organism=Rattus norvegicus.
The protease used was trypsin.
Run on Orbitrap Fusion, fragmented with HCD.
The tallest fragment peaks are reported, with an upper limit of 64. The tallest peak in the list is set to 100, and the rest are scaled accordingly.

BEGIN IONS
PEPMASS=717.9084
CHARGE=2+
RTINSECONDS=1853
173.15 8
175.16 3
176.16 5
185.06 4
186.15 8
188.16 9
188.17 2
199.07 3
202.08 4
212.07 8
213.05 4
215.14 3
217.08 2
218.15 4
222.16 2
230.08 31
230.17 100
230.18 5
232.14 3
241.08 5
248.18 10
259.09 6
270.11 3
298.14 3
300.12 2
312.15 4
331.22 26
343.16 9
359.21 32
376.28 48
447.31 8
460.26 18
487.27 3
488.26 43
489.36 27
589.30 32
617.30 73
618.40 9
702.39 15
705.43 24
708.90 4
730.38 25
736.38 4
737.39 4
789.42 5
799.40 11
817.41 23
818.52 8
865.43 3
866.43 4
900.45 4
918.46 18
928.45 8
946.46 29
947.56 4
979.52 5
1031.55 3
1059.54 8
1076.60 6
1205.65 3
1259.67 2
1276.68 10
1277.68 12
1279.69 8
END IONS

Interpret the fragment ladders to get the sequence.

The precursor's neutral mass is 1433.802 Da, given m/z 717.9084 and charge 2+.

y ladder, read from the C-terminal end, beginning with water plus a proton (19.018):
y1 376.28: +357.26 = K(+229.16)
y2 489.36: +113.08 = L/I
y3 618.40: +129.04 = E
y4 705.43: +87.03 = S
y5 818.52: +113.09 = L/I
y6 947.56: +129.04 = E
y7 1076.60: +129.04 = E
MH+ minus the last y ion: 358.21 = E with the terminal +229.16

b ions, from the N-terminus, starting at a proton (1.007):
b1 359.21: +358.20 = E with the terminal +229.16
b2 488.26: +129.05 = E
b3 617.30: +129.04 = E
b4 730.38: +113.08 = L/I
b5 817.41: +87.03 = S
b6 946.46: +129.05 = E
b7 1059.54: +113.08 = L/I
From the last b ion up to MH+ less water: 357.26 = K(+229.16)

Record: peptide [TMT6plex]-EEEISELK[TMT6plex], matched; mass 1433.802 Da, calculated. The ladders do not distinguish L from I.

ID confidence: 99%
Annotated peaks: 199.07 [int SE-H2O]; 217.08 [int SE]; 230.17 [cleaved tag]; 241.08 [int EE-H2O]; 259.09 [int EE]; 331.22 [a1]; 359.21 [b1]; 376.28 [y1]; 460.26 [a2]; 488.26 [b2]; 489.36 [y2]; 589.30 [a3]; 617.30 [b3]; 618.40 [y3]; 702.39 [a4]; 705.43 [y4]; 708.90 [prec-H2O++]; 730.38 [b4]; 789.42 [a5]; 799.40 [b5-H2O]; 817.41 [b5]; 818.52 [y5]; 918.46 [a6]; 928.45 [b6-H2O]; 946.46 [b6]; 947.56 [y6]; 1031.55 [a7]; 1059.54 [b7]; 1076.60 [y7]